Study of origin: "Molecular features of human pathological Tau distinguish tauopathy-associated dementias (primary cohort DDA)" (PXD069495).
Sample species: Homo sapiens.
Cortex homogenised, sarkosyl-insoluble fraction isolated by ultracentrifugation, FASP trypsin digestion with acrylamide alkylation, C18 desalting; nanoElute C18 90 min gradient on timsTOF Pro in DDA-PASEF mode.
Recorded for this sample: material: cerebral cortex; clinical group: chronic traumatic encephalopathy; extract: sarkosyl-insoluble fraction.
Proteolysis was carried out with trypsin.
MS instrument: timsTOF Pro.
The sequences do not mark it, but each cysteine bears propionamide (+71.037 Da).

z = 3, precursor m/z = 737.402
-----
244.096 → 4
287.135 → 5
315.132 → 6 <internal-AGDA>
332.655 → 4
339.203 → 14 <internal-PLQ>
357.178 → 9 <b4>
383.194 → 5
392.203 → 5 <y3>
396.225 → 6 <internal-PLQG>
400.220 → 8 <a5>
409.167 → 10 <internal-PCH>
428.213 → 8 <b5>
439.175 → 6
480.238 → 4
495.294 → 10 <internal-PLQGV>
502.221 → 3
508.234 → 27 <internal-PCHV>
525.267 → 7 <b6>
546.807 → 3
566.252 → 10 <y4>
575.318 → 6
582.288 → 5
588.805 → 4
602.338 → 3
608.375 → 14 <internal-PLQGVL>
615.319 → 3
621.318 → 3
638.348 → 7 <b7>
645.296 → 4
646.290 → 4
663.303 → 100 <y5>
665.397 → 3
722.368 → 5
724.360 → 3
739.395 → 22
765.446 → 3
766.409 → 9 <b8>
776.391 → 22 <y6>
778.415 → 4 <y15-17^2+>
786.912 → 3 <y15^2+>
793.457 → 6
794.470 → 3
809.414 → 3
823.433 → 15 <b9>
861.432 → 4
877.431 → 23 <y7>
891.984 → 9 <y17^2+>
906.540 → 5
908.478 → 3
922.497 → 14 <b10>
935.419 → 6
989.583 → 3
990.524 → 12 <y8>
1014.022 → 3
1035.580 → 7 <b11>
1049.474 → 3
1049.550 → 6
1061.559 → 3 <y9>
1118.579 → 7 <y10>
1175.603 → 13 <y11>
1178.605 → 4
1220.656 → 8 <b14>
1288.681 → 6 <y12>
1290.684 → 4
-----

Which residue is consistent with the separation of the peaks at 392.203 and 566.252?
Subtraction gives 174.049, which matches the residue mass of cysteine (C) with propionamide (174.046).

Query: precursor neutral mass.
Neutral mass: 2209.184 Da; formula: (m/z − 1.00728) × 3.

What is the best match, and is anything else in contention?
IAGDAPLQGVLGGALTIPCHVH - very strong, 99%

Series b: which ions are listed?
b4, b5, b6, b7, b8, b9, b10, b11 and b14.

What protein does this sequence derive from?
Brevican core protein (BCAN, Q96GW7), residues 39 to 60.

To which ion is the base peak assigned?
The m/z 663.303 peak is y5, meaning the last 5 residues (PCHVH), charge 1+.